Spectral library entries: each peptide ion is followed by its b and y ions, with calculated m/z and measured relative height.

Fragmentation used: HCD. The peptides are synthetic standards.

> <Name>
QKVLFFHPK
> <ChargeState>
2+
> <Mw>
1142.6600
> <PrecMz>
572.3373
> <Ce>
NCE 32
Peak m/z,Abund,ion
147.113,0.16,y1
244.166,1.00,y2
257.161,0.05,b2
356.229,0.18,b3
381.224,0.21,y3
382.229,0.03,b6^2
450.758,0.01,b7^2
469.313,0.01,b4
499.285,0.05,b8^2
508.308,0.08,y8^2
528.293,0.23,y4
675.361,0.55,y5
763.450,0.01,b6
788.445,0.67,y6
887.514,0.64,y7
900.509,0.03,b7
1015.609,0.02,y8

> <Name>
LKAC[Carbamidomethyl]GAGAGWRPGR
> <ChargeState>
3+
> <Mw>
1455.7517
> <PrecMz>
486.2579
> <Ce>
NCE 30
Peak m/z,Abund,ion
175.119,0.02,y1
242.186,0.05,b2
313.223,0.02,b3
329.193,0.04,y3
428.730,0.02,y8^2
464.249,0.02,y9^2
473.254,0.01,b4
492.760,0.11,y10^2
572.775,0.25,y11^2
601.313,0.01,b6
608.294,1.00,y12^2
728.395,0.01,y6
984.512,0.01,y10

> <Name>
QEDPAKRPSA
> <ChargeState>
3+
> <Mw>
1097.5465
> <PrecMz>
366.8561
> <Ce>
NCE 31
Peak m/z,Abund,ion
177.087,0.02,y2
274.140,0.08,y3
279.672,0.02,y5^2
315.190,0.07,y6^2
363.716,1.00,y7^2
373.135,0.03,b3
421.230,0.08,y8^2
430.241,0.19,y4
485.751,0.02,y9^2
558.336,0.50,y5
629.373,0.70,y6
726.426,0.12,y7

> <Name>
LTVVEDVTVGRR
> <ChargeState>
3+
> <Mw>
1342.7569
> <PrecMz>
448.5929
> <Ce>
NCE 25
Peak m/z,Abund,ion
175.119,0.01,y1
215.139,0.12,b2
244.159,0.01,y4^2
294.682,0.01,y5^2
314.207,0.01,b3
331.220,0.01,y2
344.217,0.08,y6^2
388.242,0.01,y3
401.730,0.03,y7^2
413.276,0.01,b4
466.251,0.14,y8^2
487.310,0.01,y4
515.786,0.40,y9^2
565.320,1.00,y10^2
588.358,0.01,y5
615.844,0.48,y11^2
657.345,0.01,b6
687.426,0.01,y6
802.453,0.01,y7
857.461,0.01,b8
931.496,0.01,y8
956.530,0.01,b9
1013.551,0.01,b10
1030.564,0.01,y9

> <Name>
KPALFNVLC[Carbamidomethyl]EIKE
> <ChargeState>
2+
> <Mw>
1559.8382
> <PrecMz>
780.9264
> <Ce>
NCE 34
Peak m/z,Abund,ion
148.060,0.18,y1
226.155,0.15,b2
276.155,1.00,y2
297.192,0.10,b3
336.197,0.01,b6^2
385.732,0.03,b7^2
389.239,0.18,y3
410.276,0.17,b4
442.274,0.02,b8^2
518.282,0.05,y4
522.289,0.05,b9^2
557.345,0.10,b5
586.810,0.04,b10^2
643.352,0.03,b11^2
671.388,0.07,b6
678.313,0.11,y5
707.400,0.03,b12^2
716.879,0.10,y12^2
770.456,0.19,b7
791.397,0.10,y6
883.540,0.17,b8
890.465,0.04,y7
1004.508,0.07,y8
1043.571,0.08,b9
1151.577,0.10,y9
1172.613,0.27,b10
1264.661,0.04,y10
1285.697,0.18,b11
1335.698,0.04,y11
1432.750,0.04,y12

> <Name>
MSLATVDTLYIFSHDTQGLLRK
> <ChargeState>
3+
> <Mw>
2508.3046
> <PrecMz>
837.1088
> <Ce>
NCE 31
Peak m/z,Abund,ion
147.113,0.27,y1
219.080,0.30,b2
332.164,0.18,b3
707.894,0.15,y12^2
789.425,0.26,y13^2
896.491,0.32,y15^2
954.005,0.59,y16^2
962.461,0.18,b17^2
1003.539,0.54,y17^2
1054.063,1.00,y18^2
1067.596,0.16,y9
1089.581,0.79,y19^2
1146.123,0.23,y20^2
1189.639,0.21,y21^2
1301.696,0.28,y11